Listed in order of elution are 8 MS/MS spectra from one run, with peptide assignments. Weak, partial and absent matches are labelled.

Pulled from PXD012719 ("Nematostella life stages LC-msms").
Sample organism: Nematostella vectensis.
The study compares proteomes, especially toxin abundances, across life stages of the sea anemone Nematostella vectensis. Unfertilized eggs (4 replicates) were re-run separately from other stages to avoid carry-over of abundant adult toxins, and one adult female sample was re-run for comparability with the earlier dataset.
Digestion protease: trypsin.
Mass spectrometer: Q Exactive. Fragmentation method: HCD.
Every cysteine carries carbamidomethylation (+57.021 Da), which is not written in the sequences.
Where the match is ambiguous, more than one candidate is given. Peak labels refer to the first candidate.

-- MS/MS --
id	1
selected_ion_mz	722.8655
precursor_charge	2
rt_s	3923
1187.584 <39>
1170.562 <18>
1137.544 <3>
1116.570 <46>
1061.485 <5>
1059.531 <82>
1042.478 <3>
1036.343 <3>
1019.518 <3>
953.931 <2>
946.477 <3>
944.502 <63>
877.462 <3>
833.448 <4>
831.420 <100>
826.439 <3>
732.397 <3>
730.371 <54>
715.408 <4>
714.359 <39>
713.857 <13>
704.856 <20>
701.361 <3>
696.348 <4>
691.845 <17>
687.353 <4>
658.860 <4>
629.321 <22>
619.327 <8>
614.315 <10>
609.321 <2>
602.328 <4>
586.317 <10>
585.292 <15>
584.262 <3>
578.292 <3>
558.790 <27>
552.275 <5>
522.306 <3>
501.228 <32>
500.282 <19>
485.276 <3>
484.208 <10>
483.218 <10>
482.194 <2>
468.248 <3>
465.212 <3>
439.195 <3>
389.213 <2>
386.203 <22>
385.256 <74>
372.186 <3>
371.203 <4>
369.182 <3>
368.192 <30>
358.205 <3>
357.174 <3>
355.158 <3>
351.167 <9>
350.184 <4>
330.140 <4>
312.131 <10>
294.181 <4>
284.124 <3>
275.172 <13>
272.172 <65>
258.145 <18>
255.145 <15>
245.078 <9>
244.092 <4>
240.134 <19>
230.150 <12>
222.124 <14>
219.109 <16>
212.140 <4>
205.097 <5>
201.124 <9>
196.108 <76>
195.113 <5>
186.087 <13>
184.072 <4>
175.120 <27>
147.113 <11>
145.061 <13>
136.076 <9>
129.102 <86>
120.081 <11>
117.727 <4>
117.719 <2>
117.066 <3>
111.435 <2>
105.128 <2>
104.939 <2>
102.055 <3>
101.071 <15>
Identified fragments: y1 +R at 175.12 | y2 +P at 272.17 | y3 +I at 385.26 | y4 +D at 500.28 | y5 +E at 629.32 | y6 +T at 730.37 | y7 +T at 831.42 | y8 +L at 944.50 | y9 +D at 1059.53 | y10 +Q at 1187.58 | b2 +[Formyl]-TK at 258.15 | b3 +Q at 386.20 | b4 +D at 501.23 | b5 +L at 614.32 | y2-NH3 at 255.15 | y6-NH3^2 at 357.17 | y10-NH3 at 1170.56 | y10-H2O^2 at 585.29 | b2-H2O at 240.13 | b3-H2O at 368.19 | b4-H2O at 483.22 | b4-NH3 at 484.21 | b9-H2O at 1042.48 | a1 at 102.06 | a2 at 230.15 | a3 at 358.21 | a5 at 586.32 | parent-H2O^2 at 713.86 | parent-NH3^2 at 714.36 | int. QD at 244.09 | int. ED at 245.08 | int. KQD at 372.19 | Imm-Q at 101.07
Best hit: [Formyl]-TKQDLTTEDIPR
Posterior probability: 45%
Other candidates: TK[Formyl]QDLTTEDIPR (prob. 40%)

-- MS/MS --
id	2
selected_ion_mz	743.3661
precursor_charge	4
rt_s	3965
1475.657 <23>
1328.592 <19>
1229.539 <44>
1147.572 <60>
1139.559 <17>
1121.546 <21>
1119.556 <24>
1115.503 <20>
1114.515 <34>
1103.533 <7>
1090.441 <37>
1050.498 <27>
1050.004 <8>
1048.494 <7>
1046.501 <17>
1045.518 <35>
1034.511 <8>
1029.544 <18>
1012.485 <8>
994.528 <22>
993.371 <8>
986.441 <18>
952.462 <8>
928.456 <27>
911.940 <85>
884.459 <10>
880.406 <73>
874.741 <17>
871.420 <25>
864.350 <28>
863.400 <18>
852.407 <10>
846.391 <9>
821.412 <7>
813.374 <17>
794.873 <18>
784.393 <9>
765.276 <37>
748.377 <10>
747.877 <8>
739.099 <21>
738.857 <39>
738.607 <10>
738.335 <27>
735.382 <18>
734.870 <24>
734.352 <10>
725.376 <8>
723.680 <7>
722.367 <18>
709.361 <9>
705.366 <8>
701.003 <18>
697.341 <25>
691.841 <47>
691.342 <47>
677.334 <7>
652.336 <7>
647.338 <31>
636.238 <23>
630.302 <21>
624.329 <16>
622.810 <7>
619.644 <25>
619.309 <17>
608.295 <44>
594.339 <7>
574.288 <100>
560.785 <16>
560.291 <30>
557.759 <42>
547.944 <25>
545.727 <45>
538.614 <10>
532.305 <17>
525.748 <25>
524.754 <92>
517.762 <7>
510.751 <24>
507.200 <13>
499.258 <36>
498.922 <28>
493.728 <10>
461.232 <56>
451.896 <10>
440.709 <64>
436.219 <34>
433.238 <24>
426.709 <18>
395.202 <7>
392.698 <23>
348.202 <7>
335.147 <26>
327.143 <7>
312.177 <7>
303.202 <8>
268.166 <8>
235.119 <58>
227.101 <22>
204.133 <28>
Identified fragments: y2 +GK at 204.13 | y4 +TQ at 433.24 | y5 +V at 532.31 | y6 +D at 647.34 | y7 +H at 784.39 | y7^2 at 392.70 | y8 +S at 871.42 | y8^2 at 436.22 | y9 +D at 986.44 | y9^2 at 493.73 | y11 +GA at 1114.52 | y11^2 at 557.76 | y12 +D at 1229.54 | y13 +V at 1328.59 | y14 +F at 1475.66 | y14^2 at 738.34 | y15^2 +L at 794.87 | y16^2 +H at 863.40 | y17^2 +P at 911.94 | y17^3 at 608.30 | y20^2 +PAV at 1045.52 | y20^3 at 697.34 | b7 at 880.41 | b7^2 at 440.71 | b9 +PA at 1048.49 | b9^2 at 524.75 | b10 +V at 1147.57 | b10^2 at 574.29 | b11^2 +P at 622.81 | b12^2 +H at 691.34 | b12^3 at 461.23 | b13^2 +L at 747.88 | b13^3 at 498.92 | b14^2 +F at 821.41 | b14^3 at 547.94 | b16^2 +VD at 928.46 | b16^3 at 619.31 | b19^2 +GAD at 1050.00 | b22^3 +SHD at 813.37 | b23^3 +V at 846.39 | y6-NH3 at 630.30 | y18-H2O^2 at 952.46 | a7 at 852.41 | parent-H2O^4 at 738.61 | parent-NH3^4 at 738.86 | int. HP at 235.12 | int. PAV at 268.17 | int. PHL at 348.20 | int. PHLFV at 594.34 | int. PHLFVD at 709.36 | b13^3+i at 499.26 | b16^3+i at 619.64 | b12^2+i at 691.84 | b13^2+i at 748.38 | b19^2+i at 1050.50
Best hit: RPSEICHPAVPHLFVDGADSHDVTQGK isolated at M+1
Posterior probability: 99%
Other candidates: none
Monoisotopic mass: 2968.4250 Da

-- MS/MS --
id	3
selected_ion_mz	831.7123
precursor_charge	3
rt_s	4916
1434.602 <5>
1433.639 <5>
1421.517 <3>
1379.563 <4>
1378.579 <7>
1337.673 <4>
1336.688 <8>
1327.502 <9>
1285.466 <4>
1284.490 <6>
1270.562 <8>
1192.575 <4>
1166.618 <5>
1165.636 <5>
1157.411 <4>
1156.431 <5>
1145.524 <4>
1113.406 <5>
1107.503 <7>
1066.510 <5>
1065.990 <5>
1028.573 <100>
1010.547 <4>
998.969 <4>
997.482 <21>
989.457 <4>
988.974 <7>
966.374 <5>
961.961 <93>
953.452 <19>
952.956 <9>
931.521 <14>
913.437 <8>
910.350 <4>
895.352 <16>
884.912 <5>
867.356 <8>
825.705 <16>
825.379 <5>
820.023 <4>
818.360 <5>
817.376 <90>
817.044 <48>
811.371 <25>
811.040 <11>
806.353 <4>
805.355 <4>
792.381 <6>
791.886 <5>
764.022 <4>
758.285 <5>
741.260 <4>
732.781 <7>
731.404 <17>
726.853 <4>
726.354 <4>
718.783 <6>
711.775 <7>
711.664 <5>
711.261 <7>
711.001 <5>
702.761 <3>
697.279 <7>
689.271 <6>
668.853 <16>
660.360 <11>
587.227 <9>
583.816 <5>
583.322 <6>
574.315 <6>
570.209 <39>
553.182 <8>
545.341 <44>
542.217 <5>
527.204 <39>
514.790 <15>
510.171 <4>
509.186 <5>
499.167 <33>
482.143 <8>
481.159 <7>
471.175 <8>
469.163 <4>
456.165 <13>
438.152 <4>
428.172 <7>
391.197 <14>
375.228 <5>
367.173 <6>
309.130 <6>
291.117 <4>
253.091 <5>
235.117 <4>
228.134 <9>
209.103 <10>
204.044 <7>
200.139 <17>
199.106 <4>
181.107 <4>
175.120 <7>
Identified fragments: no ion series assigned
Best hit: no peptide assigned

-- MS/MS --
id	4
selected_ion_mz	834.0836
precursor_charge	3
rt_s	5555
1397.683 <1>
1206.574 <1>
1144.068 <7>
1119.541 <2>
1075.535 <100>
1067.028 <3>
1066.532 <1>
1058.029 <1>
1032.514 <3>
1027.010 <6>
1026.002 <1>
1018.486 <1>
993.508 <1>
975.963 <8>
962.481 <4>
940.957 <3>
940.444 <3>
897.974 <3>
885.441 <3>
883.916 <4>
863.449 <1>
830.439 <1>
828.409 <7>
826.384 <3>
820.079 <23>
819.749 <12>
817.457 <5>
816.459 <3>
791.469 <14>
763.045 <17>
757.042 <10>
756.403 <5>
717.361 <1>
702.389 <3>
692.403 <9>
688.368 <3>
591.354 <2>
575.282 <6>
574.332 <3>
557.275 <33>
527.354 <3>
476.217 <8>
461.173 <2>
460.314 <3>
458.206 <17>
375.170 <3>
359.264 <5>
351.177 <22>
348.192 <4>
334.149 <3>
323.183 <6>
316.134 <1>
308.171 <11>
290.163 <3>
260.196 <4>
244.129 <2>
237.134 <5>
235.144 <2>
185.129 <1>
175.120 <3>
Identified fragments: y1 +R at 175.12 | y5 at 574.33 | y6 +Q at 702.39 | y7 +Q at 830.44 | y8 +Y at 993.51 | y15^2 at 897.97 | y16^2 +E at 962.48 | y17^2 +E at 1027.01 | y18^2 +P at 1075.54 | y18^3 at 717.36 | y19^2 +H at 1144.07 | y19^3 at 763.05 | b3 +[Carbamyl]-AVH at 351.18 | y17-NH3^2 at 1018.49 | y18-H2O^2 at 1066.53 | y18-NH3^2 at 1067.03 | a3 at 323.18 | parent-NH3^3 at 828.41 | int. VH at 237.13
Best hit: [Carbamyl]-AVHPEEELRGFAQYQQGIQTR
Posterior probability: 80%
Other candidates: none

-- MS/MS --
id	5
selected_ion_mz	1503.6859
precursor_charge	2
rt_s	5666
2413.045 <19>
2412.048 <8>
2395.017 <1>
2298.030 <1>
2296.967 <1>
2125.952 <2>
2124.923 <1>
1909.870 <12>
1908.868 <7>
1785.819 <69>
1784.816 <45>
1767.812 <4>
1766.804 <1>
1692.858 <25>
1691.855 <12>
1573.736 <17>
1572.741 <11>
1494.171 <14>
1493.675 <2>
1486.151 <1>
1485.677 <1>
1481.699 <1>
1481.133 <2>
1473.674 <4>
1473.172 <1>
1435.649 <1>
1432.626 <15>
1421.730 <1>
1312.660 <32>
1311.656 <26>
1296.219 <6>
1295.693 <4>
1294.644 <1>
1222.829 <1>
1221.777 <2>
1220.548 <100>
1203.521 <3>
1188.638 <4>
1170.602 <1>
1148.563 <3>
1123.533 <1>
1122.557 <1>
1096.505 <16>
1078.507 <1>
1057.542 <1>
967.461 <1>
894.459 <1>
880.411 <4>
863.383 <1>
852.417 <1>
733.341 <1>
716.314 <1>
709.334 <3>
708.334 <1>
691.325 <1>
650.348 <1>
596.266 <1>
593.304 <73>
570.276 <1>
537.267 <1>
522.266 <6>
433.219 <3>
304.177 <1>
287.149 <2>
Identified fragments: y4 at 522.27 | y5 +A at 593.30 | y6 +D at 708.33 | y8 +MK at 967.46 | y9 +E at 1096.51 | y13 at 1572.74 | y15 +PD at 1784.82 | b2 +FR at 304.18 | b3 +E at 433.22 | b4 +H at 570.28 | b5 +Y at 733.34 | b6 +F at 880.41 | b9 +PQD at 1220.55 | b11 +PD at 1432.63 | b15 at 1908.87 | b19 at 2412.05 | y9-H2O at 1078.51 | y15-H2O at 1766.80 | b2-NH3 at 287.15 | b5-NH3 at 716.31 | b6-NH3 at 863.38 | b9-NH3 at 1203.52 | b19-NH3 at 2395.02 | a6 at 852.42 | parent-H2O^2 at 1493.68 | parent-NH3^2 at 1494.17 | y6+i at 709.33 | y13+i at 1573.74 | y15-H2O+i at 1767.81 | y15+i at 1785.82 | b15+i at 1909.87 | b19+i at 2413.05
Best hit: FREHYFPQDPDFITDEMKDAPSYR isolated at M+2
Posterior probability: 99%
Other candidates: none
Monoisotopic mass: 3003.3498 Da

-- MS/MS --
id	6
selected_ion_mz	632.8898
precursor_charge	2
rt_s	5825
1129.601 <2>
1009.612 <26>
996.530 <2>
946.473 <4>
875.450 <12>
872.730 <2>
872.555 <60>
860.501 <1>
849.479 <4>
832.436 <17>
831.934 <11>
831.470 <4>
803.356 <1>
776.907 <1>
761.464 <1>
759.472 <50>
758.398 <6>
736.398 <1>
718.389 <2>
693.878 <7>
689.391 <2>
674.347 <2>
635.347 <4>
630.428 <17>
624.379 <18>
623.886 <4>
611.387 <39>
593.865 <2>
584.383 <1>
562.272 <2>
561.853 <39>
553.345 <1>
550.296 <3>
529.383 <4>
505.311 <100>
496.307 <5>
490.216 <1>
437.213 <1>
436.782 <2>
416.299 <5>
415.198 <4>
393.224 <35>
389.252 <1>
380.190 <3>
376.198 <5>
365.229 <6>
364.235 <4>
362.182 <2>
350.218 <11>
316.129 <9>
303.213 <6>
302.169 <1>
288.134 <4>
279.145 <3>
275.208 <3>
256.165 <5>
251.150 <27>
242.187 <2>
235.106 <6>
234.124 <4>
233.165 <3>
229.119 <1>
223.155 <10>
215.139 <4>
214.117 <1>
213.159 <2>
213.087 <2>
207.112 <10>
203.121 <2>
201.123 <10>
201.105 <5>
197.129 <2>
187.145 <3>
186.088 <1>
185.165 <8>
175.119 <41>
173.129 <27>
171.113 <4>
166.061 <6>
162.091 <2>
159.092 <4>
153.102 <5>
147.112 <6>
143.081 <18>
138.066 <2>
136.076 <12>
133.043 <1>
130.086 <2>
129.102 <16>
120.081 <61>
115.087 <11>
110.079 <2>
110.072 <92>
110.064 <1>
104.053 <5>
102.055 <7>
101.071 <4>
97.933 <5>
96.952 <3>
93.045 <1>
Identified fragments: y1 +R at 175.12 | y2 +K at 303.21 | y3 +L at 416.30 | y4 +L at 529.38 | y5 +T at 630.43 | y6 +E at 759.47 | y7 +L at 872.56 | y7^2 at 436.78 | y8 +H at 1009.61 | y8^2 at 505.31 | y9^2 +I at 561.85 | b1 +[Carbamyl]-V at 143.08 | b2 +I at 256.17 | b3 +H at 393.22 | b5 +LE at 635.35 | b6 +T at 736.40 | b7 +L at 849.48 | y8-H2O^2 at 496.31 | y9-NH3^2 at 553.35 | b6-H2O at 718.39 | b7-H2O at 831.47 | a1 at 115.09 | a3 at 365.23 | parent-H2O^2 at 623.89 | parent-NH3^2 at 624.38 | int. TL-CO at 187.15 | int. TL-H2O at 197.13 | int. TL at 215.14 | int. IH-CO at 223.16 | int. LK at 242.19 | int. IH at 251.15 | int. HLE-H2O at 362.18 | int. IHL at 364.24 | int. HLE at 380.19 | Imm-E at 102.06 | Imm-H at 110.07
Best hit: [Carbamyl]-VIHLETLLKR
Posterior probability: 85%
Other candidates: none
Monoisotopic mass: 1263.7663 Da

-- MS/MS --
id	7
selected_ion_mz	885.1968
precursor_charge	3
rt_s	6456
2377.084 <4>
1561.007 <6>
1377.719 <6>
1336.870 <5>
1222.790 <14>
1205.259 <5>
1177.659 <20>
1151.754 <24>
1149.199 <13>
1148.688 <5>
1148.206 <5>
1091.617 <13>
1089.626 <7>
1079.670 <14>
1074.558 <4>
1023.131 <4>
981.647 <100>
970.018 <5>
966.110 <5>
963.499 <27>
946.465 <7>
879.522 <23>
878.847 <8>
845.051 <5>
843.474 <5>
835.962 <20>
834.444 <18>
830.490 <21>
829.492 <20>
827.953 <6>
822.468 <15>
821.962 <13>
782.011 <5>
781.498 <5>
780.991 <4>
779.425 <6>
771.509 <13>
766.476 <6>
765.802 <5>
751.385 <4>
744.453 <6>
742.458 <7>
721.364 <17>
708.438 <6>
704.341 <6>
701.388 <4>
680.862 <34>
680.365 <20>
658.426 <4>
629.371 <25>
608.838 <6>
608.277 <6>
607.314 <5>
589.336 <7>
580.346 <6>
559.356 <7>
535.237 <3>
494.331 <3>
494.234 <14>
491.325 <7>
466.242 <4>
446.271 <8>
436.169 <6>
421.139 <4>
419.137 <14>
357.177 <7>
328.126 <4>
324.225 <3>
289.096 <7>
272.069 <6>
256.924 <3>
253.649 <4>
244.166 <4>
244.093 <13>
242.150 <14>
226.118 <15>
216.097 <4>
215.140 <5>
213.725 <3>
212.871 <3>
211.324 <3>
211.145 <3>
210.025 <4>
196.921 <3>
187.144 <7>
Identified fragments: y4 at 446.27 | y5 +L at 559.36 | y6 +V at 658.43 | y7 +L at 771.51 | y9 +PI at 981.65 | y9^2 at 491.33 | y11 +GI at 1151.75 | y12 +A at 1222.79 | y15^2 +PQL at 780.99 | y16^2 +K at 845.05 | y18^2 +LE at 966.11 | y20^2 +NL at 1079.67 | y21^2 +H at 1148.21 | y21^3 at 765.80 | b2 +NE at 244.09 | b3 +L at 357.18 | b4 +H at 494.23 | b5 +N at 608.28 | b6 +L at 721.36 | b7 +L at 834.44 | b8 +E at 963.50 | b14^2 at 779.43 | b15^2 +I at 835.96 | b6-NH3 at 704.34 | b8-NH3 at 946.47 | b9-NH3 at 1074.56 | a2 at 216.10 | a4 at 466.24 | parent-NH3^3 at 878.85 | int. IP at 211.15 | int. PQ at 226.12 | int. QL at 242.15 | int. PQLAGI at 580.35 | y15^2+i at 781.50
Best hit: NELHNLLEKPQLAGIPILVLGNKK isolated at M+2
Posterior probability: 99%
Other candidates: none
Monoisotopic mass: 2650.5534 Da

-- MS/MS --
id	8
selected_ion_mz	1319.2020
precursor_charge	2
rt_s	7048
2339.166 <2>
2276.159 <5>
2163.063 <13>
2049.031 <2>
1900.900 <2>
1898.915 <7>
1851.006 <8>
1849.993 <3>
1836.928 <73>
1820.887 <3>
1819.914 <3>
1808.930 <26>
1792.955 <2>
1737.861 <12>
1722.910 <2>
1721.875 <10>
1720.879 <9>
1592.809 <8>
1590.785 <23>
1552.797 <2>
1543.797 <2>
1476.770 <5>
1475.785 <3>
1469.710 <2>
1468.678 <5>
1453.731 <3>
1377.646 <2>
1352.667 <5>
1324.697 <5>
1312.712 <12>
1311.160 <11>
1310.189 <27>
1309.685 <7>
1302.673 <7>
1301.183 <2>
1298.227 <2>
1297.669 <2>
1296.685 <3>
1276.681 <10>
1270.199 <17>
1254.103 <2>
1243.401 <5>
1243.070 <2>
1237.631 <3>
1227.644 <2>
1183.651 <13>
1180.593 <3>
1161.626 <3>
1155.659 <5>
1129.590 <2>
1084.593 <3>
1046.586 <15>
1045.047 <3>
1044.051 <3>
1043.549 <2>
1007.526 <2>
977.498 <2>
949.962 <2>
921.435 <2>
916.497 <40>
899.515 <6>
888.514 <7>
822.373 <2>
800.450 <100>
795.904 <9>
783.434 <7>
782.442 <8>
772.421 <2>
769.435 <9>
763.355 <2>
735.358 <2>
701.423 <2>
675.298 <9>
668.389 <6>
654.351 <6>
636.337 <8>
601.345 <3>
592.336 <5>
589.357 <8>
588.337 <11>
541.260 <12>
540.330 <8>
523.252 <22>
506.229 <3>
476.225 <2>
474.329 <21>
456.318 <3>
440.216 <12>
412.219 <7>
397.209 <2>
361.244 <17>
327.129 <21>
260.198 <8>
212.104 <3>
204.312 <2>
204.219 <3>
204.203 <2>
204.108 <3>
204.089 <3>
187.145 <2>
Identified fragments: y2 +IK at 260.20 | y3 +T at 361.24 | y4 +L at 474.33 | y5 +D at 589.36 | y7 +PN at 800.45 | y8 +V at 899.52 | y9 +F at 1046.59 | y10 +D at 1161.63 | y11 +Y at 1324.70 | y12 +E at 1453.73 | y13 +V at 1552.80 | y15 +PA at 1720.88 | b5 at 540.33 | b6 +Q at 668.39 | b7 +T at 769.44 | b8 +F at 916.50 | b10 +PA at 1084.59 | b11 +V at 1183.65 | b11^2 at 592.34 | b12 +E at 1312.71 | b13 +Y at 1475.79 | b14 +D at 1590.79 | b14^2 at 795.90 | b15 +F at 1737.86 | b16 +V at 1836.93 | b19 +PND at 2163.06 | b20 +L at 2276.16 | y4-H2O at 456.32 | y7-H2O at 782.44 | y7-NH3 at 783.43 | b16-NH3 at 1819.91 | b21-NH3^2 at 1180.59 | a11 at 1155.66 | a16 at 1808.93 | parent-H2O^2 at 1309.69 | parent-NH3^2 at 1310.19 | int. PN at 212.10 | int. PND at 327.13 | int. PAVE at 397.21 | int. PNDL at 440.22 | int. PNDLT at 541.26 | int. PNDLTI at 654.35 | int. PAVEYD at 675.30 | y15+i at 1721.88
Best hit: RGNIVQTFPAVEYDFVPNDLTIK isolated at M+1
Posterior probability: 90%
Other candidates: none
Monoisotopic mass: 2635.3646 Da